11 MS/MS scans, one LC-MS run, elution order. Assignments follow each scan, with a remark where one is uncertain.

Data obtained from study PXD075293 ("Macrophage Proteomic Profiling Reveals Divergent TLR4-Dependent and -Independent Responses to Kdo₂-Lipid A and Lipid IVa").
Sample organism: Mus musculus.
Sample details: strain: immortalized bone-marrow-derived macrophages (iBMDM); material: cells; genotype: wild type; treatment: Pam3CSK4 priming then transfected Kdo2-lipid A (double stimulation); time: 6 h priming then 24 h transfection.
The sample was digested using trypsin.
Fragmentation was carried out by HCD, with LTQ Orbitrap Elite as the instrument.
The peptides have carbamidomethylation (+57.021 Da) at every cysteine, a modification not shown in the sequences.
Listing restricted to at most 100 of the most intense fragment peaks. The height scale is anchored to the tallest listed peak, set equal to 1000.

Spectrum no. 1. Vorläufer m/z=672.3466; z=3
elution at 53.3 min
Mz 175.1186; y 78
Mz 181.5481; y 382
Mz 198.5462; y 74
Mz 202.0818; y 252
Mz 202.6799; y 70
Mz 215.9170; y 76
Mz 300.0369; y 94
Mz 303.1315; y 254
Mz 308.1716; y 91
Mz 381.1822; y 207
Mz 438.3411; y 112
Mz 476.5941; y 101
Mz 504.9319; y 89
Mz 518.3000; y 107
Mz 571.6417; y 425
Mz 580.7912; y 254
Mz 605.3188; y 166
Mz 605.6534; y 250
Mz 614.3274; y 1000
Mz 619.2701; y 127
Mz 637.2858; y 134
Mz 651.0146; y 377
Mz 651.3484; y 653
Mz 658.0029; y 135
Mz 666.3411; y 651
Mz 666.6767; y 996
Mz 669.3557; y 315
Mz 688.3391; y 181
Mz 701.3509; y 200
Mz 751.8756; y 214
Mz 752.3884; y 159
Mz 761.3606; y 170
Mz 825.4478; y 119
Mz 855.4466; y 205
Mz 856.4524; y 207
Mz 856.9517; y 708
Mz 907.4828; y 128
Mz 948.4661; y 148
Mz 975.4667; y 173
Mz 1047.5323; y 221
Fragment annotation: 175.1186 (y1) | 614.3274 (y5) | 761.3606 (y6) | 381.1822 (y6^2) | 975.4667 (y8) | 580.7912 (y10^2) | 751.8756 (y13^2) | 856.9517 (y15^2) | 907.4828 (y16^2) | 605.3188 (y16^3) | 202.0818 (b2) | 303.1315 (b3) | 855.4466 (b8) | 701.3509 (b13^2) | 651.0146 (precursor-CH4SO^3) | 666.3411 (precursor-H2O^3) | 666.6767 (precursor-NH3^3) | 605.6534 (y16^3 iso1) | 651.3484 (precursor-CH4SO^3 iso1) | 856.4524 (b8 iso1)
Top hit: SNTPIKVDGKDVM(+15.99)PEVNR 0.90
Error: +1.3 ppm; Bond coverage: 8 of 17; Neutral mass: 2014.018 Da

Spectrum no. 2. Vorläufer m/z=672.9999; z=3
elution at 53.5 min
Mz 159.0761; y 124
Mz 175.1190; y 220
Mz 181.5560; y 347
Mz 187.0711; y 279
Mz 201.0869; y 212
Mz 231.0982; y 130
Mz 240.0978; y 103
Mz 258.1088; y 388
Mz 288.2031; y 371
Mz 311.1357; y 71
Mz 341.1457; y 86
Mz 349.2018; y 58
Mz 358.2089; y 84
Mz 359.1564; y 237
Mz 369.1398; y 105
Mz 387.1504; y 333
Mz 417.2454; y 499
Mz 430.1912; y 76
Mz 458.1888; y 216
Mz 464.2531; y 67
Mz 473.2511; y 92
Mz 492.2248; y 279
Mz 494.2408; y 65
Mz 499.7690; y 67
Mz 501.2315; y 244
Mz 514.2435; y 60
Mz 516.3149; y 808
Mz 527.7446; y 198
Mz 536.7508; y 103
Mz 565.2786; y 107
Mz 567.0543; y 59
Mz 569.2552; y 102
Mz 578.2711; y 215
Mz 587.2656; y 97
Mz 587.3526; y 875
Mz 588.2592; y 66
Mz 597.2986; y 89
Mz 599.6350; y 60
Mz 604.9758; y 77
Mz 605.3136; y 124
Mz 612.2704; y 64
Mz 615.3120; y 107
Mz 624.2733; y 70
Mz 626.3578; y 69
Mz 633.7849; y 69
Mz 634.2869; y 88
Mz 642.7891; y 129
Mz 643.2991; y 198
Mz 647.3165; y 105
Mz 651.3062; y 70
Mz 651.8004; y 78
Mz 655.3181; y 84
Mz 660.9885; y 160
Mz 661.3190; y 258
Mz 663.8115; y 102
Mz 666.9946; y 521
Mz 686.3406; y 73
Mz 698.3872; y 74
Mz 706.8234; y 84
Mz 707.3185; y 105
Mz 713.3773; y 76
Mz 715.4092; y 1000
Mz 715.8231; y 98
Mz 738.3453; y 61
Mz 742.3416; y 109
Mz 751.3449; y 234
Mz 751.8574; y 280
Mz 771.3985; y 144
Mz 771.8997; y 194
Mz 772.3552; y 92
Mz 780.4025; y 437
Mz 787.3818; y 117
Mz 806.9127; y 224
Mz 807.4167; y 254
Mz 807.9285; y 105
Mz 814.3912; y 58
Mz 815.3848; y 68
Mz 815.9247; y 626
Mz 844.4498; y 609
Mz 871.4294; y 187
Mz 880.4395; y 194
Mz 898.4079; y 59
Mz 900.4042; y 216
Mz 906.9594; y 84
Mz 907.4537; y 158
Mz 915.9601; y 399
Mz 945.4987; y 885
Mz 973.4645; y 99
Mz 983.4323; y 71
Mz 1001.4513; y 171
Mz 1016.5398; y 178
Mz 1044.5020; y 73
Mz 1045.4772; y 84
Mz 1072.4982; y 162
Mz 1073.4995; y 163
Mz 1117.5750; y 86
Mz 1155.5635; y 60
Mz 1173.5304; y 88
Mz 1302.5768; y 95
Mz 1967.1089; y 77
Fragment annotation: 175.1190 (y1) | 288.2031 (y2) | 417.2454 (y3) | 516.3149 (y4) | 587.3526 (y5) | 715.4092 (y6) | 358.2089 (y6^2) | 844.4498 (y7) | 945.4987 (y8) | 473.2511 (y8^2) | 1016.5398 (y9) | 1117.5750 (y10) | 780.4025 (y14^2) | 815.9247 (y15^2) | 880.4395 (y16^2) | 915.9601 (y17^2) | 973.4645 (y18^2) | 187.0711 (b2) | 258.1088 (b3) | 387.1504 (b4) | 458.1888 (b5) | 643.2991 (b7) | 772.3552 (b8) | 900.4042 (b9) | 1001.4513 (b10) | 501.2315 (b10^2) | 1072.4982 (b11) | 536.7508 (b11^2) | 1173.5304 (b12) | 587.2656 (b12^2) | 1302.5768 (b13) | 651.8004 (b13^2) | 715.8231 (b14^2) | 751.3449 (b15^2) | 698.3872 (y6-NH3) | 349.2018 (y6-H2O^2) | 464.2531 (y8-H2O^2) | 499.7690 (y9-H2O^2) | 771.3985 (y14-H2O^2) | 771.8997 (y14-NH3^2) | 806.9127 (y15-H2O^2) | 807.4167 (y15-NH3^2) | 871.4294 (y16-H2O^2) | 906.9594 (y17-H2O^2) | 907.4537 (y17-NH3^2) | 240.0978 (b3-H2O) | 369.1398 (b4-H2O) | 983.4323 (b10-H2O) | 492.2248 (b10-H2O^2) | 527.7446 (b11-H2O^2) | 578.2711 (b12-H2O^2) | 642.7891 (b13-H2O^2) | 706.8234 (b14-H2O^2) | 707.3185 (b14-NH3^2) | 742.3416 (b15-H2O^2) | 159.0761 (a2) | 359.1564 (a4) | 430.1912 (a5) | 615.3120 (a7) | 1044.5020 (a11) | 666.9946 (precursor-H2O^3) | 201.0869 (int(AE)) | 231.0982 (int(TE)) | 1073.4995 (b11 iso1)
Top hit: ADAEAGKEQTATEQAVEIR 0.99
Error: +0.9 ppm; Bond coverage: 17 of 18; From protein: Apolipoprotein B receptor (Apobr, Q8VBT6); Protein positions: 525-543; Taxon: Mus musculus; Neutral mass: 2015.978 Da

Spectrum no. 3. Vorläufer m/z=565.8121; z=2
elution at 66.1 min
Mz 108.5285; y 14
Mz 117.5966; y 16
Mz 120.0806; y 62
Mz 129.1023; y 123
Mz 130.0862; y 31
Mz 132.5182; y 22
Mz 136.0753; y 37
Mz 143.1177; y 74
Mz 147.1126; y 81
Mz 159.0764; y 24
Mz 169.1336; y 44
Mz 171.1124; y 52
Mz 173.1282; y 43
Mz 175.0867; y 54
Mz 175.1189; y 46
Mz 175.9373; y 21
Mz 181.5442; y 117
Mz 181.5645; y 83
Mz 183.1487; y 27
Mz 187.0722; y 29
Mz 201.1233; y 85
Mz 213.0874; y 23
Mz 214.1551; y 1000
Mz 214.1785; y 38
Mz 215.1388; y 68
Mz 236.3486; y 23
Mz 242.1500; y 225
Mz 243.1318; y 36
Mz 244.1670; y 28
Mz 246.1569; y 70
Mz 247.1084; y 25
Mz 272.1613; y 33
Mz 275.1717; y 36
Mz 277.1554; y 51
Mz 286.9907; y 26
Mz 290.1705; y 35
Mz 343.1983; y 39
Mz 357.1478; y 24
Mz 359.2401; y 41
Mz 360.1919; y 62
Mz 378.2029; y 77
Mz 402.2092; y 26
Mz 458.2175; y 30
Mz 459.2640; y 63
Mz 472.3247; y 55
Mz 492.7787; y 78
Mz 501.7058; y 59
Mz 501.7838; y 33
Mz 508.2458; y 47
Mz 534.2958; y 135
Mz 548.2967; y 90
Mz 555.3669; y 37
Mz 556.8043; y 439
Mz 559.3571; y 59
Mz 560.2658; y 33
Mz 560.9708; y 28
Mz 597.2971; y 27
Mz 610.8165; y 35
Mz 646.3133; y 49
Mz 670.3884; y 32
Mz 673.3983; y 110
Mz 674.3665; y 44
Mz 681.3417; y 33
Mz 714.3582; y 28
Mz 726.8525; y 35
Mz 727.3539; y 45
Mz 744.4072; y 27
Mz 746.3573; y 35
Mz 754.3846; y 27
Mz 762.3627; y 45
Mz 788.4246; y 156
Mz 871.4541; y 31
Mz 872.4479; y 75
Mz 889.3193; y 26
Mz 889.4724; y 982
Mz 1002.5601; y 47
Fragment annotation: 175.1189 (y1) | 246.1569 (y2) | 788.4246 (y7) | 889.4724 (y8) | 171.1124 (b1) | 242.1500 (b2) | 343.1983 (b3) | 871.4541 (y8-H2O) | 872.4479 (y8-NH3) | 277.1554 (b5-H2O^2) | 143.1177 (a1) | 214.1551 (a2) | 556.8043 (precursor-H2O^2) | 173.1282 (int(TV-CO)) | 201.1233 (int(TV)) | 272.1613 (int(ATV))
Top hit: (+42.01)-KATVEVTNAR 0.98
Error: +0.5 ppm; Bond coverage: 5 of 9; From protein: dual-specificity kinase (Clk4, B0QZP9); Protein positions: 2-11; Taxon: Mus musculus; Neutral mass: 1129.610 Da

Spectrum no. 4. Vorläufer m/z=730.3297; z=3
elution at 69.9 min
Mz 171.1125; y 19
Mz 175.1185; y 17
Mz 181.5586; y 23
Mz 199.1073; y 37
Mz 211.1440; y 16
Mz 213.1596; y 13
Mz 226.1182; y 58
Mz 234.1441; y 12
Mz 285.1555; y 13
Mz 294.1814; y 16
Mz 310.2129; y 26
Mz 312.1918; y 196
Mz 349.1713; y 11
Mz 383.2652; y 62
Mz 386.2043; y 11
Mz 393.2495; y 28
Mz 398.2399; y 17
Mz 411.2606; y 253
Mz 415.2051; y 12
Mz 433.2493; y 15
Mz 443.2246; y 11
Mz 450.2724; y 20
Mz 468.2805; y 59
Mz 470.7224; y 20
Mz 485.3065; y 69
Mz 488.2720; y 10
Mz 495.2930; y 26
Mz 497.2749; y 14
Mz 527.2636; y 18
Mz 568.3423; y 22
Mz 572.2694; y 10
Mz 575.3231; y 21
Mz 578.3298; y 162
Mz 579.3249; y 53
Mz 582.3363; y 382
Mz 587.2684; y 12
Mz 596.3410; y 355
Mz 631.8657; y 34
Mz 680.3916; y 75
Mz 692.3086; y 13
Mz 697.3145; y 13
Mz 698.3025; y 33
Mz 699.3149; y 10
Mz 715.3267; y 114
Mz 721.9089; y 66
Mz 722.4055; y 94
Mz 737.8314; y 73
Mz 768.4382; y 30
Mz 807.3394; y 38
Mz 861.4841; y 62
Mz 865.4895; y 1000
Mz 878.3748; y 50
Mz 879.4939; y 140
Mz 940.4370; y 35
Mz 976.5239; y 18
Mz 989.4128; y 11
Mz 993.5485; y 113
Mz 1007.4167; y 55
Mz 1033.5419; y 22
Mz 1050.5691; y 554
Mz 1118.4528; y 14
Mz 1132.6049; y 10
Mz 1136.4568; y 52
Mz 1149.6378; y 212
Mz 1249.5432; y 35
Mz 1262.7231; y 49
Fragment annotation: 234.1441 (y2) | 349.1713 (y3) | 692.3086 (y6) | 807.3394 (y7) | 878.3748 (y8) | 1007.4167 (y9) | 1136.4568 (y10) | 1249.5432 (y11) | 737.8314 (y13^2) | 587.2684 (b5) | 715.3267 (b6) | 940.4370 (b8) | 470.7224 (b8^2) | 527.2636 (b9^2) | 989.4128 (y9-H2O) | 1118.4528 (y10-H2O) | 697.3145 (b6-H2O) | 698.3025 (b6-NH3)
Top hit: (+42.01)-TEKDAQPQLEEADDDLDSK 0.90
Error: +0.8 ppm; Bond coverage: 10 of 18; From protein: Rho GDP-dissociation inhibitor 2 (Arhgdib, Q61599); Protein positions: 2-20; Taxon: Mus musculus; Neutral mass: 2187.967 Da

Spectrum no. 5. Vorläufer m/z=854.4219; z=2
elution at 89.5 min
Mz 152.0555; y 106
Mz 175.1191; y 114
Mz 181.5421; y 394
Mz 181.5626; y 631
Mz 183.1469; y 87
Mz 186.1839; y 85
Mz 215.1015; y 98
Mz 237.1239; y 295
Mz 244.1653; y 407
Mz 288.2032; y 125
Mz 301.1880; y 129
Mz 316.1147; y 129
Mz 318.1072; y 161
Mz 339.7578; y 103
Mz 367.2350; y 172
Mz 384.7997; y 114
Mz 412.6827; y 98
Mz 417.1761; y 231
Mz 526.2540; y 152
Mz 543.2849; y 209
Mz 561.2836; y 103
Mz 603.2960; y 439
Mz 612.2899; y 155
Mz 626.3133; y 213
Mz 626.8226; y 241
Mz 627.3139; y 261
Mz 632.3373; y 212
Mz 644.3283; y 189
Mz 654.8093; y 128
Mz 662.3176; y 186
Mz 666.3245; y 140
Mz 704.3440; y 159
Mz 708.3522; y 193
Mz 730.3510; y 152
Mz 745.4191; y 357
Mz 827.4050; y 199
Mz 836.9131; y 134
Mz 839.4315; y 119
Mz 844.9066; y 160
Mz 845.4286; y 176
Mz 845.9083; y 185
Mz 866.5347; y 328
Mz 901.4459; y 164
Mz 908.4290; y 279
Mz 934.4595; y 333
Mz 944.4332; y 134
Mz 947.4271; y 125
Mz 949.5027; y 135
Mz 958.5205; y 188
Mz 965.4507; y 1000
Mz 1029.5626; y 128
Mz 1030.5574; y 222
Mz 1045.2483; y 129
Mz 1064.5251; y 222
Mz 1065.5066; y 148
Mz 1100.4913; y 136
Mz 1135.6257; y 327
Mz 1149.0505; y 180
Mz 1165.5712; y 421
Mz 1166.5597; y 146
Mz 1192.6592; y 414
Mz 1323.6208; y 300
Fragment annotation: 175.1191 (y1) | 603.2960 (y5) | 704.3440 (y6) | 908.4290 (y8) | 965.4507 (y9) | 1064.5251 (y10) | 1165.5712 (y11) | 215.1015 (b2) | 543.2849 (b5) | 644.3283 (b6) | 947.4271 (y9-H2O) | 526.2540 (b5-NH3) | 626.3133 (b6-H2O) | 839.4315 (b9-H2O) | 845.4286 (precursor-H2O^2) | 845.9083 (precursor-NH3^2)
Top hit: DVTNLTVGGFTPM(+15.99)SPR 0.99
Error: -0.3 ppm; Bond coverage: 8 of 15; From protein: Transcription elongation factor SPT5 (Supt5h, O55201); Protein positions: 651-666; Taxon: Mus musculus; Neutral mass: 1706.829 Da

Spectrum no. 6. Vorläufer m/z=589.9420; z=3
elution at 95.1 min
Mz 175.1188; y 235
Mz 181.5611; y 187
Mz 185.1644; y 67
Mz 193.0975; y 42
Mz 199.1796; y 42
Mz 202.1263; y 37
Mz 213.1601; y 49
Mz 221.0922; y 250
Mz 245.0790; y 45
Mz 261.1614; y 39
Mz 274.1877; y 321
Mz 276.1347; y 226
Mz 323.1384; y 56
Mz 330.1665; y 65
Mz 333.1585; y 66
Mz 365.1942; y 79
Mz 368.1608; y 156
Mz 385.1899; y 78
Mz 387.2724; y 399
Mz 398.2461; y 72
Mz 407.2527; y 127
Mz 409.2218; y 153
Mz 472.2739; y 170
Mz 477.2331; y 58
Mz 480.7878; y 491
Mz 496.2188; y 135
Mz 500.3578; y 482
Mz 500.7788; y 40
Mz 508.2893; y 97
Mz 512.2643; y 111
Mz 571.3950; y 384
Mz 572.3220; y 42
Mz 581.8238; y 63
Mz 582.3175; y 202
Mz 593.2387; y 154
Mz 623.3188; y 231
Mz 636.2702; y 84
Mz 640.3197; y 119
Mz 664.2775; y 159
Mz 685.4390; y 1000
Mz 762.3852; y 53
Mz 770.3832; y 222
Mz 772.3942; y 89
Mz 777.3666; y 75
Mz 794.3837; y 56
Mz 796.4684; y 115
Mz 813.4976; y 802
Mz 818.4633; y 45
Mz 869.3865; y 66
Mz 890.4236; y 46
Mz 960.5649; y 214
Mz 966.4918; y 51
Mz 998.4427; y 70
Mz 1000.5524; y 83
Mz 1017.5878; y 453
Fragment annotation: 175.1188 (y1) | 409.2218 (y3) | 508.2893 (y4) | 623.3188 (y5) | 770.3832 (y6) | 365.1942 (b3) | 512.2643 (b4) | 640.3197 (b5) | 869.3865 (b7) | 998.4427 (b8)
Top hit: HNIFQNDEFDVFSR 0.90
Error: +1.7 ppm; Bond coverage: 9 of 13; From protein: Activating signal cointegrator 1 complex subunit 2 (Ascc2, Q91WR3); Protein positions: 535-548; Taxon: Mus musculus; Neutral mass: 1766.804 Da

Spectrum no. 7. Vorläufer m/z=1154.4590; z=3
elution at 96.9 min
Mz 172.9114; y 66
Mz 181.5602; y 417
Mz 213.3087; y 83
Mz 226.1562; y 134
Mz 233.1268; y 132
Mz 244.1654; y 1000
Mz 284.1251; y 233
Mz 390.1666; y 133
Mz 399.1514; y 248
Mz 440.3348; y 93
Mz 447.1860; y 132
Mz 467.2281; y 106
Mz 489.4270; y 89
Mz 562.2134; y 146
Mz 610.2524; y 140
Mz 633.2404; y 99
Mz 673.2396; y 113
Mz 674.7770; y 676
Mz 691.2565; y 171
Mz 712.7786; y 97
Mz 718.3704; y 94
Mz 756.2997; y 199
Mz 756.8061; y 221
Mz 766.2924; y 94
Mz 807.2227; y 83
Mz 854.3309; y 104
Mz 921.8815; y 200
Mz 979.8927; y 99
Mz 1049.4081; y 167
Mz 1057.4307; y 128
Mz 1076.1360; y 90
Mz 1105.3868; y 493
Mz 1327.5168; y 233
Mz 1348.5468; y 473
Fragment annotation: 244.1654 (y2) | 1348.5468 (y12) | 674.7770 (y12^2) | 921.8815 (y16^2) | 390.1666 (b3) | 691.2565 (b6) | 226.1562 (y2-H2O) | 673.2396 (b6-H2O) | 284.1251 (int(PAD)) | 399.1514 (int(PADD)) | 447.1860 (int(YPAD)) | 562.2134 (int(PADDY))
Top hit: (+42.01)-SYPADDYESEAAYDPYAYPGDYDM(+15.99)HTGDPK 0.60
Neutral mass: 3460.355 Da

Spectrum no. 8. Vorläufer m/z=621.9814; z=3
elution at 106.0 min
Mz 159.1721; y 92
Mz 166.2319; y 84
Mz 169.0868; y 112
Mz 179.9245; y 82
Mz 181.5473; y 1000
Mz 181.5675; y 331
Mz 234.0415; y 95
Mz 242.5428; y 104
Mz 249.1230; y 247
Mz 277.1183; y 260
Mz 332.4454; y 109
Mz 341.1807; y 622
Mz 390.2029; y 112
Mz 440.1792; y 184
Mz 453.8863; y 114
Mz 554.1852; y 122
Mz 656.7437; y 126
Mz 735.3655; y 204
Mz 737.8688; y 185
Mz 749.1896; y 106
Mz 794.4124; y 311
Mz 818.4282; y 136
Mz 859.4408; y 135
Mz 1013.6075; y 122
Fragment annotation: 737.8688 (y12^2) | 277.1183 (b2) | 390.2029 (b3) | 794.4124 (b6) | 249.1230 (a2)
Top hit: FELYQLFSTPDYGKR 0.90
Error: +1.1 ppm; Bond coverage: 3 of 14; From protein: E3 ubiquitin-protein ligase UBR2 (Ubr2, Q6WKZ8); Protein positions: 718-732; Taxon: Mus musculus; Neutral mass: 1862.922 Da

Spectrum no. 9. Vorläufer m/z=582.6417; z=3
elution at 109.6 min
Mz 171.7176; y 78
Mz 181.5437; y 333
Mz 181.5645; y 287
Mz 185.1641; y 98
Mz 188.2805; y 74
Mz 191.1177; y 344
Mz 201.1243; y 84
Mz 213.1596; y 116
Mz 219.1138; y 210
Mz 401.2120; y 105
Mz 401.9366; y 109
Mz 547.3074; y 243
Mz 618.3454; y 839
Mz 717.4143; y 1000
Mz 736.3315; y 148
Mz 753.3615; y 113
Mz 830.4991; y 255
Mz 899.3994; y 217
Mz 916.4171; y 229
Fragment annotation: 547.3074 (y5) | 618.3454 (y6) | 717.4143 (y7) | 830.4991 (y8) | 219.1138 (b2) | 753.3615 (b7) | 916.4171 (b8) | 201.1243 (y2-NH3) | 736.3315 (b7-NH3) | 899.3994 (b8-NH3) | 191.1177 (a2) | 185.1641 (int(LV-CO)) | 213.1596 (int(LV))
Top hit: AFYSLGNYLVASEIAK 0.90
Error: -0.2 ppm; Bond coverage: 6 of 15; From protein: UMP-CMP kinase 2, mitochondrial (Cmpk2, Q3U5Q7); Protein positions: 305-320; Taxon: Mus musculus; Neutral mass: 1744.903 Da

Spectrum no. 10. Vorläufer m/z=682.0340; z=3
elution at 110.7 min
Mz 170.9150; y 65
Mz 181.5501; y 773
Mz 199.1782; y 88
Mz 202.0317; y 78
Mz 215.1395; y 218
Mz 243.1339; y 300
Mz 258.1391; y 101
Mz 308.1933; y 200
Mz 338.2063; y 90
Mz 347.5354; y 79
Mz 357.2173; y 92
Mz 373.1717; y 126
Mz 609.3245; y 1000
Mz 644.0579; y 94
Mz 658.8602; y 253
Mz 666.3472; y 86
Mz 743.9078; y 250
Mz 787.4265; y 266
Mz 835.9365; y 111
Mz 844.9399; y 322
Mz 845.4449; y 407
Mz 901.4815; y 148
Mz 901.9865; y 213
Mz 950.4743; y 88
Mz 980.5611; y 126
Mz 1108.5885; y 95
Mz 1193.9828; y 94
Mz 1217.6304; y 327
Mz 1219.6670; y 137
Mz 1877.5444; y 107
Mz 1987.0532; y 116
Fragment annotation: 666.3472 (y5) | 950.4743 (y7) | 1217.6304 (y10) | 609.3245 (y10^2) | 658.8602 (y11^2) | 743.9078 (y13^2) | 787.4265 (y14^2) | 844.9399 (y15^2) | 901.4815 (y16^2) | 243.1339 (b2) | 835.9365 (y15-H2O^2) | 338.2063 (b3-H2O) | 215.1395 (a2) | 373.1717 (int(LDSG)) | 845.4449 (y15^2 iso1) | 901.9865 (y16^2 iso1)
Top hit: ELLDSGLVPGLHFYTLNR 0.90
Error: +0.6 ppm; Bond coverage: 8 of 17; From protein: Methylenetetrahydrofolate reductase (NADPH) (Mthfr, Q9WU20); Protein positions: 307-324; Taxon: Mus musculus; Neutral mass: 2043.080 Da

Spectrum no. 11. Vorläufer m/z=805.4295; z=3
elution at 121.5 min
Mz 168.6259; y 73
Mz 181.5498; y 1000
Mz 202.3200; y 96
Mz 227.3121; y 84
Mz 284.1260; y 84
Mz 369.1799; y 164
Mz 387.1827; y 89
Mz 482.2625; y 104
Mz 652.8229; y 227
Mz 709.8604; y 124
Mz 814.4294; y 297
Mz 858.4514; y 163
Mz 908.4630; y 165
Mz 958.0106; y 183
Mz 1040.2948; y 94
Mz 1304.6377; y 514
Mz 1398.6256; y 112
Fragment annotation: 1304.6377 (y11) | 652.8229 (y11^2) | 814.4294 (y14^2) | 908.4630 (y16^2) | 958.0106 (y17^2) | 387.1827 (b4) | 369.1799 (b4-H2O) | 482.2625 (b5-H2O)
Top hit: GDLTIVTSPLIPDNFLHGFTTR 0.60
Neutral mass: 2413.267 Da